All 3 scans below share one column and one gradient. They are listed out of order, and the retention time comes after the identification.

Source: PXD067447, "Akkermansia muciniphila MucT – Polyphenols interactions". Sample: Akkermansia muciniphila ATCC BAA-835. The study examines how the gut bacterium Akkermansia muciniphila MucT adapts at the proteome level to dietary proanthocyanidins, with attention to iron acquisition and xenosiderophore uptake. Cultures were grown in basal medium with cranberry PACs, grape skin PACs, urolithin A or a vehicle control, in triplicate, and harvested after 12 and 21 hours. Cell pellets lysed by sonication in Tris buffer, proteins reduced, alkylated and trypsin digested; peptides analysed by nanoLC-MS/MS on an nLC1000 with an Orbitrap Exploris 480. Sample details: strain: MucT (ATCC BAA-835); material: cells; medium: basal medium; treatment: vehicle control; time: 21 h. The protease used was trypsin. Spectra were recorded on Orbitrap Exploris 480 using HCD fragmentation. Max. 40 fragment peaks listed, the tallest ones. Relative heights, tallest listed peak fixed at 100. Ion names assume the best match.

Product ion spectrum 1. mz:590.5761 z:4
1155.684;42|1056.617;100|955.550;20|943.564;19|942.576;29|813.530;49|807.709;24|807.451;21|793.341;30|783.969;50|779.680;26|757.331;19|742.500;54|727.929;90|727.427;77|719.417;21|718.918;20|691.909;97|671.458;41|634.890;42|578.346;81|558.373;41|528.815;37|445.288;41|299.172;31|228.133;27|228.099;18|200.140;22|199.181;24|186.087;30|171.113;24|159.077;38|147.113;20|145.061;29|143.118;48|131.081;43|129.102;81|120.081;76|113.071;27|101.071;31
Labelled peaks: y1 +K 147.113, y4 +AAR 445.288, y5 +L 558.373, y6 +L 671.458, y7 +A 742.500, y8 +A 813.530, y9 +E 942.576, y10 +N 1056.617, y10^2 528.815, y11 +V 1155.684, y11^2 578.346, y12^2 +L 634.890, y13^2 +N 691.909, y14^2 +A 727.427, y15^2 +L 783.969, y19^2 955.550, b2 +GT 159.077, b9 793.341, y1-H2O 129.102, y14-NH3^2 718.918, b3-H2O 228.099, a2 131.081, int(SG) 145.061, int(AN) 186.087, int(NL-CO) 200.140, int(NL) 228.133, int(LAN) 299.172, imm. Q 101.071, imm. F 120.081, y14-NH3^2 M+1 719.417, y14^2 M+1 727.929
Sequences that fit: {"GTSGFSGAQLANLVNEAALLAARK": 0.99}
RT: 49.2 min

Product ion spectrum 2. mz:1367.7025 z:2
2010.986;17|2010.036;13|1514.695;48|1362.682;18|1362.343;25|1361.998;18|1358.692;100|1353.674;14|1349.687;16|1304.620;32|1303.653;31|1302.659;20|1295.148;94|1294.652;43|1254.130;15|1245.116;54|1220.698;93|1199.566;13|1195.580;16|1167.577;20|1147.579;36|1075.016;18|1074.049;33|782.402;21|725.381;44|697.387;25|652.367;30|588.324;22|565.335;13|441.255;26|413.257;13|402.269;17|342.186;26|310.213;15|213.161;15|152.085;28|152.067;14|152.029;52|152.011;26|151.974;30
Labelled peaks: y4 402.269, y5 +Y 565.335, y6 +S 652.367, y11 1220.698, y20 2010.036, y21^2 +H 1074.049, y22^2 +F 1147.579, b3 +MPL 342.186, b4 +V 441.255, b5 +F 588.324, b6 +H 725.381, b7 +G 782.402, b12 1199.566, b15 +LSD 1514.695, b23^2 1195.580, b24^2 +V 1245.116, b25^2 +V 1294.652, a4 413.257, a6 697.387, p-H2O^2 1358.692, int(LV) 213.161, int(PLV) 310.213, b25^2 M+1 1295.148
Sequences that fit: {"MPLVFHGGSGSELSDIREAVSYGVVK": 0.99}
RT: 37.0 min

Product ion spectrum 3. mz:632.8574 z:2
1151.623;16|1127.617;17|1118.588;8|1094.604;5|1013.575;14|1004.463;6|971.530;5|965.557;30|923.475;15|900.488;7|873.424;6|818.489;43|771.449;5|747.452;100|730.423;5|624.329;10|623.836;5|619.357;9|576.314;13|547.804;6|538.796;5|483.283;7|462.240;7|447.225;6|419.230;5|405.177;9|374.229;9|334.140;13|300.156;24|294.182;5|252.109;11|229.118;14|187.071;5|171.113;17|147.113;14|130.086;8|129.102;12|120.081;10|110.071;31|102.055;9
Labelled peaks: y1 +K 147.113, y2 +F 294.182, y6 747.452, y6^2 374.229, y7 +A 818.489, y8 +F 965.557, y8^2 483.283, y9 +E 1094.604, y9^2 547.804, y10 +G 1151.623, y10^2 576.314, b2 +LG 171.113, b3 +E 300.156, b4 +F 447.225, b9 971.530, y1-H2O 129.102, y1-NH3 130.086, y6-NH3 730.423, y9-H2O^2 538.796, a4 419.230, int(GE) 187.071, int(GEF) 334.140, int(GEFA) 405.177, imm. E 102.055, imm. F 120.081
Sequences that fit: {"LGEFAPTRVFK": 0.99}
RT: 26.1 min